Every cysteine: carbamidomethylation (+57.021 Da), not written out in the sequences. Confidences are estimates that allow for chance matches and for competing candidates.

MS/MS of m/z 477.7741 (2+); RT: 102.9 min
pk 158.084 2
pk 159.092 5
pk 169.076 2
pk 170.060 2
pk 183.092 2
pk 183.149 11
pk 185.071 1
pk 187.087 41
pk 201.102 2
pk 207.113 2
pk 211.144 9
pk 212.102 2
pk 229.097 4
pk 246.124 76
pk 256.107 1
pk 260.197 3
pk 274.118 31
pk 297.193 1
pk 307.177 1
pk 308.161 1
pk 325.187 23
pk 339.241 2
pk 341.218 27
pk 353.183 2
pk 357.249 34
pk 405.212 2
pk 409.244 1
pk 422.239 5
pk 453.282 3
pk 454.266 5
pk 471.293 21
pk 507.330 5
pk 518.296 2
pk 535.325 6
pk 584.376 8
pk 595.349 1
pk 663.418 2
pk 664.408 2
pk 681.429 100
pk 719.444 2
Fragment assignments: 260.197: y_2 +LK, 357.249: y_3 +P, 471.293: y_4 +N, 584.376: y_5 +I, 681.429: y_6 +P, 341.218: y_6++, 274.118: b_2 +SW, 339.241: y_3-H2O, 453.282: y_4-H2O, 454.266: y_4-NH3, 664.408: y_6-NH3, 256.107: b_2-H2O, 246.124: a_2, 183.149: internal PI-CO, 211.144: internal PI, 212.102: internal NP, 325.187: internal PIN, 422.239: internal PINP, 535.325: internal PINPL, 159.092: imm(W)
Call: SWPINPLK
Probability: 0.99
Runners-up: none close
PTMs: none; Chemical formula: C46H71N11O11; Calculated monoisotopic mass: 953.5335 Da; Bond coverage: 5 of 7; Observed mass: 953.534 Da; Stretches of unproven order: S1-W2, L7-K8

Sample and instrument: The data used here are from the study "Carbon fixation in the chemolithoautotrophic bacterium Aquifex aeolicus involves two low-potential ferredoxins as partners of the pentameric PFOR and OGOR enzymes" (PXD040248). The sample derives from Aquifex aeolicus. The proteins underwent trypsin digestion. MS2 spectra: HCD, acquired on Q Exactive.